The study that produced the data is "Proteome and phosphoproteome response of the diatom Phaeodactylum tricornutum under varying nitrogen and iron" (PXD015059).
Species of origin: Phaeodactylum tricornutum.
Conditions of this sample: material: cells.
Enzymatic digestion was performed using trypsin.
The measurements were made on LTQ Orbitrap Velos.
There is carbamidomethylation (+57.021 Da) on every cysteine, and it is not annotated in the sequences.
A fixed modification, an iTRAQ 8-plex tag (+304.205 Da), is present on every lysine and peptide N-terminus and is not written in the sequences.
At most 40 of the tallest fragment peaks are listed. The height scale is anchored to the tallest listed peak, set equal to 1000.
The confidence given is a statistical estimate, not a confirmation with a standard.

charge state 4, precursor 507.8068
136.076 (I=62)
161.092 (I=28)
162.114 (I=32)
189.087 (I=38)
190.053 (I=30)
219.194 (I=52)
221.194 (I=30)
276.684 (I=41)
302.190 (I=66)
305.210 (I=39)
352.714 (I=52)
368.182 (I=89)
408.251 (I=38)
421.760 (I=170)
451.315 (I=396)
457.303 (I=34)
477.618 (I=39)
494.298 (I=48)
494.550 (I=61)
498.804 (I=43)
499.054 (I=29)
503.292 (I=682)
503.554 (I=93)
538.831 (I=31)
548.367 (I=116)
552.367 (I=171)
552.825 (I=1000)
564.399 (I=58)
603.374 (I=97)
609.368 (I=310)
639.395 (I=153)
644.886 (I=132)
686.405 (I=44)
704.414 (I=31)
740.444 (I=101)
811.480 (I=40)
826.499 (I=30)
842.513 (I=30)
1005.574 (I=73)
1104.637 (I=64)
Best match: RVNPAYVIATSTK - confident, 99%
Mods: only the fixed ones
Formula: C77[13C]14H154N24[15N]2O25
Explained intensity: 78%
Cleavages seen: 8 of 12
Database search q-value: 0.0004
Protein: 60S ribosomal protein L6 (PTTT1_LOCUS46281, A0A8J9TCI9)
Neutral mass: 2027.198 Da
Order not shown by the fragments: R1-A5
Matched peaks: {"552.83": "b7++", "503.29": "b6++", "451.32": "y1", "609.37": "b8++", "552.37": "y2", "421.76": "b5++", "639.40": "y3", "644.89": "b9++", "740.44": "y4", "503.55": "precursor-NH3++++", "1005.57": "b6", "1104.64": "b7", "136.08": "Y immonium", "686.41": "b10-H2O++", "276.68": "y2++", "811.48": "y5", "305.21": "whole tag", "189.09": "TS internal", "842.51": "b5", "161.09": "TS-CO internal"}